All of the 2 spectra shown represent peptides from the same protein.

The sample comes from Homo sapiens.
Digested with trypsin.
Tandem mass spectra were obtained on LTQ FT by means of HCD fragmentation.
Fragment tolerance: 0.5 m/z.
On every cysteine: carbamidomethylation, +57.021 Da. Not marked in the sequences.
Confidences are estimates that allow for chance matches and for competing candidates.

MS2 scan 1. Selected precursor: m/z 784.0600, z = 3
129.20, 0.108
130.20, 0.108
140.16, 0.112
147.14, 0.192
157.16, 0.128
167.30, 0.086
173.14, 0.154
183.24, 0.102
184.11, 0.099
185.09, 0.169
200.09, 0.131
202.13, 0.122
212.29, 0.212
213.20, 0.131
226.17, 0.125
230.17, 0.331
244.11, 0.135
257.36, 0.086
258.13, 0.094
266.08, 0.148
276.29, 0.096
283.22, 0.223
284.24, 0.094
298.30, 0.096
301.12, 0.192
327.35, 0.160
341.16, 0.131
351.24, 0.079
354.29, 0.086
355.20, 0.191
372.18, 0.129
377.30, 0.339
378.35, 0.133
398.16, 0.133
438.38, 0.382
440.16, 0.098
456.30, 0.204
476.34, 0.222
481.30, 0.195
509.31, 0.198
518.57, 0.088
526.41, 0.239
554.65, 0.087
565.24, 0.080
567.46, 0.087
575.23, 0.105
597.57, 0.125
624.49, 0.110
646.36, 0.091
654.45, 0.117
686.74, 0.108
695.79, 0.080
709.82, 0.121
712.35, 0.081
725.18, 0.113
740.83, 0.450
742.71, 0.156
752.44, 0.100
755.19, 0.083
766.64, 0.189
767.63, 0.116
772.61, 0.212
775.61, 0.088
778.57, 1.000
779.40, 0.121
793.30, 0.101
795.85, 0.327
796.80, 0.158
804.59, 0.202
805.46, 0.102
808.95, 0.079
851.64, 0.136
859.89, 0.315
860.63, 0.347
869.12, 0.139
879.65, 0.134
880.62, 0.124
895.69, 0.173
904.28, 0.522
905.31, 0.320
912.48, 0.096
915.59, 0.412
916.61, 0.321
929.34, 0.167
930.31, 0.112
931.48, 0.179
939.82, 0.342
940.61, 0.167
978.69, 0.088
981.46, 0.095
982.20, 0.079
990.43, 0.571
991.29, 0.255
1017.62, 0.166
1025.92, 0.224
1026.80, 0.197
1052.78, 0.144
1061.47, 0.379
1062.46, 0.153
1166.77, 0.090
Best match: QTAATAAQQGGQANHPTAAVVTEK
ID confidence: confident
Fragment ions:
  147.14 y1
  276.29 y2
  377.30 y3
  476.34 y4
  575.23 y5
  646.36 y6
  915.59 y9
  1052.78 y10
  1166.77 y11
  740.83 y15^2
  804.59 y16^2
  904.28 y18^2
  939.82 y19^2
  990.43 y20^2
  1025.92 y21^2
  1061.47 y22^2
  230.17 b2
  301.12 b3
  372.18 b4
  129.20 y1-H2O
  283.22 b3-H2O
  355.20 b4-NH3
  202.13 a2
  456.30 b5-NH3 or y13^3

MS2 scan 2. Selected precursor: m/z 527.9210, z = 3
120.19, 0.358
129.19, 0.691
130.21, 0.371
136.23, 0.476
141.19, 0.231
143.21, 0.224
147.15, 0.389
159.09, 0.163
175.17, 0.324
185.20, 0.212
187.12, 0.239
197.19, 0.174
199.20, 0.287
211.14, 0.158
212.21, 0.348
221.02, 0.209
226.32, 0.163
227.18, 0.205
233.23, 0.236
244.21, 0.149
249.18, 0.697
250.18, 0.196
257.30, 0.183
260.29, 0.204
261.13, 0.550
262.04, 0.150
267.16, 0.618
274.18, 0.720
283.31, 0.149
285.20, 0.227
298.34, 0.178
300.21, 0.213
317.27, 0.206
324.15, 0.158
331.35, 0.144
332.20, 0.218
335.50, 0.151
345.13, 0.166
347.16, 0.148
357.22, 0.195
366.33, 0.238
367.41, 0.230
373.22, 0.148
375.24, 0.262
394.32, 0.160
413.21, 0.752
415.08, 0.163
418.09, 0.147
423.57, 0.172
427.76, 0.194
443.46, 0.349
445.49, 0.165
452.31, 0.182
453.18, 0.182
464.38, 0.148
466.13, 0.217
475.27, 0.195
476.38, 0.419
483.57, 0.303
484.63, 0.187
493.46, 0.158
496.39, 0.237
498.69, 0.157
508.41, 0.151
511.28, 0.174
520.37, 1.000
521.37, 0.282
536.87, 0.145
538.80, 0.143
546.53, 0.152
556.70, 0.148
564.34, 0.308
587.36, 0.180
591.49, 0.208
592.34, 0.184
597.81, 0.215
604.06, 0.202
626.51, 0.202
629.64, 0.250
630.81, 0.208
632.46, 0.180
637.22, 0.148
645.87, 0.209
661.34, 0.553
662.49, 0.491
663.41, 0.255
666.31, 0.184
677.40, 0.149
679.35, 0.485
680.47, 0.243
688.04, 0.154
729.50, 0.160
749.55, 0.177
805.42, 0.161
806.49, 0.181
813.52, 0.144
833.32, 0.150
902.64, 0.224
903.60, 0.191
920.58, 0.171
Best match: EHPEADPGSAAPYLK
ID confidence: confident
Fragment ions:
  147.15 y1
  260.29 y2
  212.21 y3^2
  520.37 y4
  591.49 y5
  662.49 y6
  749.55 y7
  375.24 y7^2
  806.49 y8
  267.16 b2
  564.34 b5
  679.35 b6
  833.32 b8
  496.39 b10^2
  129.19 y1-H2O
  249.18 b2-H2O
  475.27 b4-H2O
  136.23 imm Y
  521.37 y4+i
  663.41 y6+i
  680.47 b6+i

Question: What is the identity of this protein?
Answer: Signal transducer and activator of transcription 3 (STAT3, P40763).

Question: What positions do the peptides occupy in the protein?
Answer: QTAATAAQQGGQANHPTAAVVTEK (117-140), EHPEADPGSAAPYLK (693-707).

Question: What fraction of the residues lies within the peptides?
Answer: Of the 770 residues in the protein, the peptides cover 39, or 5%.